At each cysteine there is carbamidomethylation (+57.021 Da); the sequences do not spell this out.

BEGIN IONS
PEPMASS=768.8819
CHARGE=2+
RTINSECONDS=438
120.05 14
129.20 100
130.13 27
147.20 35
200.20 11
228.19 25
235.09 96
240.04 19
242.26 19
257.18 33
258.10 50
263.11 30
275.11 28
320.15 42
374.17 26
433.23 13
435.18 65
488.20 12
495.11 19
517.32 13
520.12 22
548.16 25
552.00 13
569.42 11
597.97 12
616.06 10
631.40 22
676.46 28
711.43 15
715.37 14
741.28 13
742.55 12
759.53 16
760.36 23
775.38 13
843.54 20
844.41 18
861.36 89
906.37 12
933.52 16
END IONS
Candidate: DFGDLKTEEQVQK (0.99)
Molecular formula: C66H105N17O25
Precursor mass error: +1.6 ppm
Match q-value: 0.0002
Measured neutral mass: 1535.749 Da
Order taken from the database: T7-E8, E9-Q10
Peak labels:
y1-H2O 129.20
a2 235.09
y7 861.36
b4 435.18
b3 320.15
y1 147.20
y2-H2O 257.18
b2 263.11
y2 275.11
b6 676.46
y3 374.17
b5 548.16
y5 631.40
a5 520.12
y12++ 711.43
imm. F 120.05
y9++ 552.00
b8 906.37

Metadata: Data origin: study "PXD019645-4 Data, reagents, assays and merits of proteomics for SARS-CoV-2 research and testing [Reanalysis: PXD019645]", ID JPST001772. Cell lysates digested, fractionated, analysed by LC-MS/MS on an Orbitrap Fusion Lumos. Digestion: trypsin. Instrument for these spectra: Orbitrap Fusion Lumos. Expect fragment mass errors of up to 0.5 m/z.